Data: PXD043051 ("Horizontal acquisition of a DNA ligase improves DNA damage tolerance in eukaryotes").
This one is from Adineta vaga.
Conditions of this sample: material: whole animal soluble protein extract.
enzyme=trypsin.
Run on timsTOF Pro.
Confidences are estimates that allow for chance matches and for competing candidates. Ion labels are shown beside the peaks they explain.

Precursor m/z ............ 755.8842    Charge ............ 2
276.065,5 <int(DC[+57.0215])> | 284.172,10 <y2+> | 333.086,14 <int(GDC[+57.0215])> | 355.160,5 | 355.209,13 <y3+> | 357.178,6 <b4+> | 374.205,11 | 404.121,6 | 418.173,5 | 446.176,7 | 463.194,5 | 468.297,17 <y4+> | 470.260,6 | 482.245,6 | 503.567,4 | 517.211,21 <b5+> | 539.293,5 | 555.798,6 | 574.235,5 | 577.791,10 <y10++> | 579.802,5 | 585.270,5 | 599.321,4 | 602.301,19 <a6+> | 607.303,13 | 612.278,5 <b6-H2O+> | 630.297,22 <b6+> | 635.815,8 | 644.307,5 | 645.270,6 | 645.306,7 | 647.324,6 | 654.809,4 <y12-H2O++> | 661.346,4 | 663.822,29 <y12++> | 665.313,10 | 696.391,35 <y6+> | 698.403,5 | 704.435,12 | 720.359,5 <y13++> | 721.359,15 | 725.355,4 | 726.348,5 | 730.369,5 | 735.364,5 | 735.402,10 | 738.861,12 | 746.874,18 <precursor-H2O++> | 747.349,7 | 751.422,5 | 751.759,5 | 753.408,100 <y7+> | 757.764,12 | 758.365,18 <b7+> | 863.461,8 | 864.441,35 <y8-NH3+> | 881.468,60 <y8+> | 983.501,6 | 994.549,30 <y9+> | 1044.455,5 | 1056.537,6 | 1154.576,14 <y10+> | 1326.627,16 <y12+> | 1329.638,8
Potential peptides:
1. AIGDC[+57.0215]IQGPMLAHK (prob. 0.99)
Monoisotopic mass: 1509.7432 Da
Mass error: +7.0 ppm
Share of listed intensity explained: 65%
Bonds covered: 10 of 13
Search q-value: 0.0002
Neutral mass: 1509.754 Da
Order taken from the database: G3-D4, P9-M10, H13-K14